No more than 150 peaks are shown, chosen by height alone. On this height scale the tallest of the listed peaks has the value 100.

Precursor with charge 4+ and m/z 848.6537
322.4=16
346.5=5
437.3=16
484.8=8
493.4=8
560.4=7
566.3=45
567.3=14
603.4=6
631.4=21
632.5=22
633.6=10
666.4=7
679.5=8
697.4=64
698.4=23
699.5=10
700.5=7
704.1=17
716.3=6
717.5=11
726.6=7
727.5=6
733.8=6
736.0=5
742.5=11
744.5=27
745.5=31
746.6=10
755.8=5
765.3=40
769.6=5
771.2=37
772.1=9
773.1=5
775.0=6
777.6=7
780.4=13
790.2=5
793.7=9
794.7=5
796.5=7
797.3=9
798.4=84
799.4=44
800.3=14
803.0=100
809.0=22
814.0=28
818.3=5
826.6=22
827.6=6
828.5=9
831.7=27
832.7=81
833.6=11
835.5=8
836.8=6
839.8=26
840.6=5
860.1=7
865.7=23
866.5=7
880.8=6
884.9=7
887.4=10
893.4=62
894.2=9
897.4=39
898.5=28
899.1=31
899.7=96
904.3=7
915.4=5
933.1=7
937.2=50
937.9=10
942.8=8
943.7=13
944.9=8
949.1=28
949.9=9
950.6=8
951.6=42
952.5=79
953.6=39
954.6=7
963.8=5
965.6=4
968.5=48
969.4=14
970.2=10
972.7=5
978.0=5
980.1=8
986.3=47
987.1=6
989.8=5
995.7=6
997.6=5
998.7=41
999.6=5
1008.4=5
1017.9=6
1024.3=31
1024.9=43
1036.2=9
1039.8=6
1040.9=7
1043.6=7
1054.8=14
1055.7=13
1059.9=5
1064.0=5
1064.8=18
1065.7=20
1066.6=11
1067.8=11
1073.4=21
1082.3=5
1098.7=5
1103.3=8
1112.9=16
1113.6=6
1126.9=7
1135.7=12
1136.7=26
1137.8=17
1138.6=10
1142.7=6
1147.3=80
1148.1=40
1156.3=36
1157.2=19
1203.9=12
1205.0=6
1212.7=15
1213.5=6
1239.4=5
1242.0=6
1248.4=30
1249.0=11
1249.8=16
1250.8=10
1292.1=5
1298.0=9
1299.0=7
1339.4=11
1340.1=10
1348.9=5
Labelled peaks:
437.3: y3
566.3: y4
697.4: y5
798.4: y6
897.4: y7
968.5: y8
949.1: b16(2+)
998.7: b17(2+)
1156.3: b20(2+)
771.2: b20(3+)
1212.7: b21(2+)
1248.4: b22(2+)
832.7: b22(3+)
1024.3: b27(3+)
780.4: y6-H2O
1147.3: b20-H2O(2+)
567.3: y4+i
698.4: y5+i
799.4: y6+i
898.5: y7+i
969.4: y8+i
What it could be:
1) EKMDLIDLEDEHIDAEVLDSLAVTMEDFR: 99%
Chemical formula: C145H231N35O54S2; Monoisotopic mass: 3390.5847 Da; Share of listed intensity explained: 31%; Cleavages seen: 10 of 28; Order taken from the database: E1-E16, L18-S20, F28-R29

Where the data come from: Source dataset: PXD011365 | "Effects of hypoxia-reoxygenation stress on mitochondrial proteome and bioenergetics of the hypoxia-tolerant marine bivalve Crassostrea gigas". The sample was taken from Magallana gigas. Sample conditions: material: gill mitochondria; extract: phosphoprotein-enriched mitochondrial proteins. Digestion of the proteins employed trypsin. MS2 resolution: low (0.5 m/z tolerance).